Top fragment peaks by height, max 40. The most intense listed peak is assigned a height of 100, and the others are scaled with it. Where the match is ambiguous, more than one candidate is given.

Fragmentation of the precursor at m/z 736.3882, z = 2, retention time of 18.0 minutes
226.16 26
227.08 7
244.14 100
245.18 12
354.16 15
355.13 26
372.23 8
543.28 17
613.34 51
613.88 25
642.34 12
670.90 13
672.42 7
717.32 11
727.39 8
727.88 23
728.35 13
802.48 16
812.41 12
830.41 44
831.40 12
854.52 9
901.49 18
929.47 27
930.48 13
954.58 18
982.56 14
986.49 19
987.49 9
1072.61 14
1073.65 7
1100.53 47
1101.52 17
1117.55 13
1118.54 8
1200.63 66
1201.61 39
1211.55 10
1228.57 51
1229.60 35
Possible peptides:
  MN[Deamidated]GRTVGIVGNQPK | 0.95
Elemental formula: C61H106N20O20S; Precursor mass error: +0.4 ppm; Cleavages seen: 9 of 13; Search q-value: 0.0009; Protein: Propionyl-CoA carboxylase beta chain, mitochondrial (PCCB, P05166); Taxon: Homo sapiens; Residues the ladder does not order: G3-V6, P13-K14
Assigned peaks: 244.14: y2 | 372.23: y3 | 543.28: y5 | 642.34: y6 | 812.41: y8 | 613.34: y12++ | 670.90: y13++ | 717.32: b7 | 830.41: b8 | 929.47: b9 | 986.49: b10 | 1100.53: b11 | 1228.57: b12 | 226.16: y2-H2O | 354.16: y3-H2O | 355.13: y3-NH3 | 1211.55: b12-NH3 | 901.49: a9 | 1200.63: a12 | 727.39: prec-H2O++ | 728.35: prec-NH3++ | 831.40: b8 M+1 | 930.48: b9 M+1 | 987.49: b10 M+1 | 1101.52: b11 M+1 | 1229.60: b12 M+1

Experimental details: The material is from Homo sapiens. Recorded for this sample: strain: HEK293A; material: cells; genotype: co-transfected NTD-RRP1B and CTD-PP1g split TurboID; treatment: biotin labeling; time: 4 h biotin labeling; extract: streptavidin affinity purification, on-bead digestion. The digesting enzyme was trypsin. Acquisition details: instrument LTQ Orbitrap, fragmentation HCD. MS2 resolution: low (0.5 m/z tolerance).